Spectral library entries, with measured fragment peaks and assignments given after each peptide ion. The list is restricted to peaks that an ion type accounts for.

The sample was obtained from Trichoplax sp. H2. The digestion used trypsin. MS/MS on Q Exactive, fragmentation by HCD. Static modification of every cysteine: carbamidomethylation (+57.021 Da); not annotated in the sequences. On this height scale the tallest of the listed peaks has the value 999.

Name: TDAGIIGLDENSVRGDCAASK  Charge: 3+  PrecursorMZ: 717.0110
102.055=227 immonium E
129.102=999 y1-H2O
130.086=426 y1-NH3
147.113=770 y1
189.086=123 a2
217.082=628 b2
234.144=514 y2
242.149=124 internal-AGI
244.092=96 internal-DAG
288.122=184 b3
327.130=324 b4-H2O
345.139=511 b4
430.228=354 a5
440.216=148 b5-H2O
458.223=430 b5
647.292=118 y12^2
704.804=127 y13^2
761.340=131 y14^2
789.867=483 y15^2
790.364=544 y15^2 M+1
846.400=438 y16^2
922.452=92 y18-H2O^2
931.441=97 y18^2
Confidence: firm, 99%

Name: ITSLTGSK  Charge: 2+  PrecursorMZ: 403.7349
74.061=39 immonium T
84.081=248 immonium K-NH3
86.097=999 immonium L/I
129.102=246 y1-H2O
130.086=119 y1-NH3
147.113=115 y1
187.144=158 a2
201.124=35 internal-SL
215.139=96 b2
234.144=14 y2
291.166=41 y3
392.214=84 y4
592.325=86 y6
693.373=20 y7
Confidence: firm, 99%